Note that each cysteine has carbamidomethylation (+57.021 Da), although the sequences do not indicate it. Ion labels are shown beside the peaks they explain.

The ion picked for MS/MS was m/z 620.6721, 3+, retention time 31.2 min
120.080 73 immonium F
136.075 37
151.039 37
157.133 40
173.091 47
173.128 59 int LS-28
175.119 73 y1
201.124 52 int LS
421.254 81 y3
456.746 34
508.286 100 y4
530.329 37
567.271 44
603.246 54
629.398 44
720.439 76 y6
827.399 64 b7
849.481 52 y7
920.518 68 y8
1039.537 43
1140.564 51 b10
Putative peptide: AQLRDQDIAEVLSFVR
How sure: probable, 90%
Molecular formula: C81H134N24O26 | Calculated monoisotopic mass: 1858.9901 Da | Precursor mass error: +2.3 ppm | Share of listed intensity explained: 64% | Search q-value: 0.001 | Residues the ladder does not order: A1-D7, V11-L12, F14-V15

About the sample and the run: Metaproteomic analysis of biological traces recovered from historical garments to identify proteins from humans, microbes and other organisms. Thirteen textile samples were analysed. Sample details: material: biological traces on historical clothing; extract: SDS-PAGE single band, trypsin digest. The protease here was trypsin. Source instrument: Orbitrap Astral.